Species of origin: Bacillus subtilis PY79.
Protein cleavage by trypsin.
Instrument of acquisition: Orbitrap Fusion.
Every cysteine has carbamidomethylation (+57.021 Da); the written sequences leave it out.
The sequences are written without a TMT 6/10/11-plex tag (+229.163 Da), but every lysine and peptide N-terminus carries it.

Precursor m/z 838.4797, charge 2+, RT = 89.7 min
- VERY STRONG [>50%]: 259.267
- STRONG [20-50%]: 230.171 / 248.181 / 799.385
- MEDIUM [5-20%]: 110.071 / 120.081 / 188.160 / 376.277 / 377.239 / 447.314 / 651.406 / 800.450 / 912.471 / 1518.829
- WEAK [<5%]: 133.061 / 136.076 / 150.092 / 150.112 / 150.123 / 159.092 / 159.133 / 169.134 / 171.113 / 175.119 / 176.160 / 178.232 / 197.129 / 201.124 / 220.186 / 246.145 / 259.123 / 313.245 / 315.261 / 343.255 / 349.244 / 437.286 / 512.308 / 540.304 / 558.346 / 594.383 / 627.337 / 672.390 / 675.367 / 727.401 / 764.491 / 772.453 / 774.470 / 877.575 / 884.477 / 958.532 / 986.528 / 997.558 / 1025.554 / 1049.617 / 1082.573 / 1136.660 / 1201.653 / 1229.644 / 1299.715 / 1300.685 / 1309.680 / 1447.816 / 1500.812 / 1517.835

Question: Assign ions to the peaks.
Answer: 120.081: imm. F; 136.076: imm. Y; 230.171: tag ion; 349.244: a1; 376.277: y1; 377.239: b1; 447.314: y2; 512.308: a2; 540.304: b2; 594.383: y3; 627.337: b3; 651.406: y4; 764.491: y5; 799.385: b5; 877.575: y6; 884.477: a6; 912.471: b6; 997.558: a7; 1025.554: b7; 1049.617: y8; 1082.573: b8; 1136.660: y9; 1201.653: a9; 1229.644: b9; 1299.715: y10; 1300.685: b10

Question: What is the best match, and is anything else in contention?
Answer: FYSGDLLGFAK
Match confidence: 0.99